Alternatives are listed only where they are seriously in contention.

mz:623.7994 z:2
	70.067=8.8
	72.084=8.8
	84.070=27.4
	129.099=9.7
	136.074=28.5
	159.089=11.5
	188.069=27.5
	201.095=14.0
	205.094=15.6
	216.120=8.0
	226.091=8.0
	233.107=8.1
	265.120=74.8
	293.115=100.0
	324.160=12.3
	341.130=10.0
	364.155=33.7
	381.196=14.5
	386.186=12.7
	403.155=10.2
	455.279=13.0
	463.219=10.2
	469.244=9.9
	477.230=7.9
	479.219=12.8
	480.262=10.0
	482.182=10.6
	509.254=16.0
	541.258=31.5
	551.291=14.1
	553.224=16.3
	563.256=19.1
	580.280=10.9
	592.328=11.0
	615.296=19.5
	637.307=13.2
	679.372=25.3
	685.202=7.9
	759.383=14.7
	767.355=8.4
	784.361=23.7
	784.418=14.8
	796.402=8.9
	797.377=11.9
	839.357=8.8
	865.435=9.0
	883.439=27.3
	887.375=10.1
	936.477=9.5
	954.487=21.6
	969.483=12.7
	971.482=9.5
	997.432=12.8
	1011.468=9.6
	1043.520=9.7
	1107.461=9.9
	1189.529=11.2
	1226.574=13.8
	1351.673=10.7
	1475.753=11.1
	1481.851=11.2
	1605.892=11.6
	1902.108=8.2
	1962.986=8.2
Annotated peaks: y1 205.094, y4 541.258, y7 784.361, y8 883.439, y9 954.487, b2 293.115, b3 364.155, b4 463.219, y3-H2O 386.186, y7-NH3 767.355, y8-H2O 865.435, y9-H2O 936.477, b9-H2O²⁺ 477.230, a2 265.120, Y immonium 136.074, W immonium 159.089
ID: YEAVGSVHQAW (prob. 99%)
Theoretical neutral mass: 1245.5778 Da | Matched intensity: 42% | Protein match: Methylthioribose-1-phosphate isomerase (MRI1, Q9BV20) | Position in protein: 27-37 | Organism: Homo sapiens | Observed mass: 1245.584 Da | Order not fixed by the main ion series: Y1-E2, G5-V7, H8-A10

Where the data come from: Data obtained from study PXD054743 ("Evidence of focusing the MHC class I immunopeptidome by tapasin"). The sample analysed here came from Homo sapiens. Prep note: protease digestion skipped. Data acquired on TripleTOF 5600.